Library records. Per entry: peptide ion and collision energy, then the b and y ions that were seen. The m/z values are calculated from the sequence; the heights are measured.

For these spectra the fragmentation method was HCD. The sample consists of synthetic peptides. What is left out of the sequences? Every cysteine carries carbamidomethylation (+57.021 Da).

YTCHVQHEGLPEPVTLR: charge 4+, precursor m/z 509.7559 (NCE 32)
- 175.119 (0.14) y1,
- 265.118 (0.03) b2,
- 288.203 (0.05) y2,
- 293.190 (0.49) y5(2+),
- 371.491 (0.01) b9(3+),
- 389.251 (0.72) y3,
- 406.237 (0.01) y7(2+),
- 441.536 (0.01) b11(3+),
- 463.701 (0.06) b7(2+),
- 488.319 (0.37) y4,
- 528.222 (0.12) b8(2+),
- 556.733 (0.91) b9(2+),
- 562.208 (0.02) b4,
- 585.372 (0.96) y5,
- 613.275 (1.00) b10(2+),
- 661.276 (0.05) b5,
- 661.801 (0.07) b11(2+),
- 714.414 (0.02) y6,
- 726.322 (0.22) b12(2+),
- 789.335 (0.05) b6,
- 811.467 (0.01) y7,
- 926.394 (0.03) b7,
- 1055.436 (0.02) b8,
- 1112.458 (0.04) b9,
- 1225.542 (0.08) b10

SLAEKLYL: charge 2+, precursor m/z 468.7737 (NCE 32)
- 132.102 (0.31) y1,
- 201.123 (1.00) b2,
- 272.160 (0.13) b3,
- 295.165 (0.18) y2,
- 401.203 (0.07) b4,
- 425.258 (0.13) y7(2+),
- 529.298 (0.04) b5,
- 536.344 (0.30) y4,
- 642.382 (0.28) b6,
- 665.387 (0.26) y5,
- 736.424 (0.92) y6,
- 805.445 (0.09) b7

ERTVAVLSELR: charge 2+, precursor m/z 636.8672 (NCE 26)
- 175.119 (0.20) y1,
- 286.151 (0.08) b2,
- 288.203 (0.26) y2,
- 385.232 (0.02) b7(2+),
- 387.199 (0.03) b3,
- 417.246 (0.02) y3,
- 504.278 (0.07) y4,
- 557.304 (0.02) b5,
- 572.346 (1.00) y10(2+),
- 617.362 (0.10) y5,
- 656.373 (0.06) b6,
- 716.430 (0.07) y6,
- 769.457 (0.07) b7,
- 787.467 (0.09) y7,
- 886.536 (0.09) y8,
- 985.531 (0.31) b9,
- 987.583 (0.21) y9,
- 1098.615 (0.13) b10

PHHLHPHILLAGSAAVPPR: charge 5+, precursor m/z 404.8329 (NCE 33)
- 175.119 (0.46) y1,
- 185.116 (0.17) y3(2+),
- 235.119 (0.32) b2,
- 272.172 (0.24) y2,
- 369.224 (1.00) y3,
- 372.178 (0.07) b3,
- 428.720 (0.33) b7(2+),
- 468.293 (0.11) y4,
- 485.262 (0.40) b4,
- 539.330 (0.02) y5,
- 541.804 (0.47) b9(2+),
- 550.326 (0.01) y16(3+),
- 598.346 (0.24) b10(2+),
- 622.321 (0.15) b5,
- 633.865 (0.08) b11(2+),
- 662.375 (0.07) b12(2+),
- 697.399 (0.14) y7,
- 705.891 (0.02) b13(2+),
- 754.421 (0.03) y8,
- 856.432 (0.04) b7,
- 969.517 (0.01) b8,
- 1082.601 (0.01) b9

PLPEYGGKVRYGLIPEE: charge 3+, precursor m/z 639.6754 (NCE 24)
- 148.060 (0.20) y1,
- 211.144 (0.38) b2,
- 277.103 (0.03) y2,
- 374.156 (1.00) y3,
- 437.239 (0.02) b4,
- 487.240 (0.03) y4,
- 600.303 (0.01) b5,
- 630.840 (0.02) b11(2+),
- 659.362 (0.02) y12(2+),
- 715.893 (0.17) b13(2+),
- 740.893 (0.02) y13(2+),
- 772.435 (0.83) b14(2+),
- 820.962 (0.01) b15(2+),
- 842.441 (0.01) b8,
- 853.941 (0.77) y15(2+),
- 885.483 (0.15) b16(2+),
- 910.483 (0.03) y16(2+)

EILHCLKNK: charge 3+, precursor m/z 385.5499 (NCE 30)
- 147.113 (0.13) y1,
- 261.156 (0.18) y2,
- 327.157 (0.05) b5(2+),
- 331.686 (0.12) y5(2+),
- 389.251 (0.11) y3,
- 400.216 (1.00) y6(2+),
- 447.747 (0.08) b7(2+),
- 456.758 (0.42) y7(2+),
- 502.335 (0.08) y4,
- 504.768 (0.07) b8(2+),
- 513.300 (0.03) y8(2+),
- 653.308 (0.03) b5,
- 662.365 (0.35) y5,
- 766.392 (0.03) b6,
- 799.424 (0.04) y6

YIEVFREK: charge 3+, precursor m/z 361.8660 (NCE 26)
- 147.113 (0.17) y1,
- 276.155 (0.04) y2,
- 277.155 (0.09) b2,
- 290.166 (0.15) y4(2+),
- 339.700 (0.31) y5(2+),
- 404.222 (0.69) y6(2+),
- 404.721 (0.28) b6(2+),
- 406.197 (0.02) b3,
- 432.257 (0.17) y3,
- 460.764 (0.67) y7(2+),
- 579.325 (1.00) y4,
- 678.393 (0.89) y5,
- 807.436 (0.56) y6,
- 808.435 (0.20) b6